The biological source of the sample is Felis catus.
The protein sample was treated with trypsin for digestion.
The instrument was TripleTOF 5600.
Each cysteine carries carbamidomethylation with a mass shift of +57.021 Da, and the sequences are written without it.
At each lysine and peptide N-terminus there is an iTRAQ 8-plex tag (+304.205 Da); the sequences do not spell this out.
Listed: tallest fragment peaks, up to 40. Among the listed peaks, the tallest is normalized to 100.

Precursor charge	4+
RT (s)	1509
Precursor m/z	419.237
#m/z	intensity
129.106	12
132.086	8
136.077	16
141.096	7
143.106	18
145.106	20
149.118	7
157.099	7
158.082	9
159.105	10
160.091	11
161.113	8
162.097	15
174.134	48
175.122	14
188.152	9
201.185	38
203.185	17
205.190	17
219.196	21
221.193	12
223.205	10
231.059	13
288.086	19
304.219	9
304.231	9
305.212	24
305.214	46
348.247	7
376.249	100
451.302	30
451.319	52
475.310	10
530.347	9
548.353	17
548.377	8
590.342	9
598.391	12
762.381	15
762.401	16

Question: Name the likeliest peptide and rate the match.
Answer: AVDDGVNTFK [very strong, 99%]

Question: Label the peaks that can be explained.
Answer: 305.212: tag ion | 376.249: b1 | 451.319: y1 | 475.310: b2 | 590.342: b3 | 598.391: y2 | 762.401: b5

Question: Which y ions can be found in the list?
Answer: y1 and y2.

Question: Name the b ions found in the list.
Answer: b1, b2, b3 and b5.